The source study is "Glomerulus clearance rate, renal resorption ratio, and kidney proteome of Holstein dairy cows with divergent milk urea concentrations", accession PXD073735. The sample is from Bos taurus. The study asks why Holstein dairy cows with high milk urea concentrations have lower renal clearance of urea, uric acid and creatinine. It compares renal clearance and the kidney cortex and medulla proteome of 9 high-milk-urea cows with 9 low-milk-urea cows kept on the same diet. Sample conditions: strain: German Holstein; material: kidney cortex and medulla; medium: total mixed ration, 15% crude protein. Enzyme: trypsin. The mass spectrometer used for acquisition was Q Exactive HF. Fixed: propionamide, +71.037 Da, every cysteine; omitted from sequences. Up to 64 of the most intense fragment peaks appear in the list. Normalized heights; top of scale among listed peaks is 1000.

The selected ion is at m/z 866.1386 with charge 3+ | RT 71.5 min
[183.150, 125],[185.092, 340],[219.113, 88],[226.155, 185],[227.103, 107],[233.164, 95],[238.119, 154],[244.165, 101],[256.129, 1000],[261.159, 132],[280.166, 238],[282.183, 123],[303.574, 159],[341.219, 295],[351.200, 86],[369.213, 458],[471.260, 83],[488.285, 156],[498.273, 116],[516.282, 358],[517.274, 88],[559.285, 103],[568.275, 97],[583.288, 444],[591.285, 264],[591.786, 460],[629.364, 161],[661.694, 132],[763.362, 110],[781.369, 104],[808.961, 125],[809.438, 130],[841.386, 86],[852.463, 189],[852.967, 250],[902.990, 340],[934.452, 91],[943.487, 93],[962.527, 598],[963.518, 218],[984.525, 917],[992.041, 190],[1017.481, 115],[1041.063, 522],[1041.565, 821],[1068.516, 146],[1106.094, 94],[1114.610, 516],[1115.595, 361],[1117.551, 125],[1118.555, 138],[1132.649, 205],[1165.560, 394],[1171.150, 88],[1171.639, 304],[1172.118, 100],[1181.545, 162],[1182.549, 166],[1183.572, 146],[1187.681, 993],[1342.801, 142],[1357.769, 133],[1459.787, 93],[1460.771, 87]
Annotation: {"568.275": "y4", "962.527": "y8", "1187.681": "y10", "1357.769": "y12", "808.961": "y15++", "852.463": "y16++", "902.990": "y17++", "984.525": "y18++", "1041.063": "y19++", "1114.610": "y20++", "1171.150": "y21++", "185.092": "b2", "256.129": "b3", "369.213": "b4", "516.282": "b5", "629.364": "b6", "1106.094": "y20-NH3++", "238.119": "b3-H2O", "351.200": "b4-H2O", "498.273": "b5-H2O", "809.438": "b16-NH3++", "341.219": "a4", "488.285": "a5", "226.155": "PK internal", "233.164": "LF-CO internal", "261.159": "LF internal", "282.183": "PAL internal", "852.967": "y16++ iso1", "1041.565": "y19++ iso1"}
ID: SPALFIYTSGTTGLPKPAILTYER
How sure: very strong
Mods: none
Elemental formula: C121H190N28O35
Error: -0.3 ppm
Intensity explained: 61%
Cleavages seen: 12 of 23
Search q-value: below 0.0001
Protein's organism: Bos taurus
Precursor neutral mass: 2595.394 Da
Residues the ladder does not order: S1-P2, G10-T12, G13-L14, P15-K16, P17-L20, T21-R24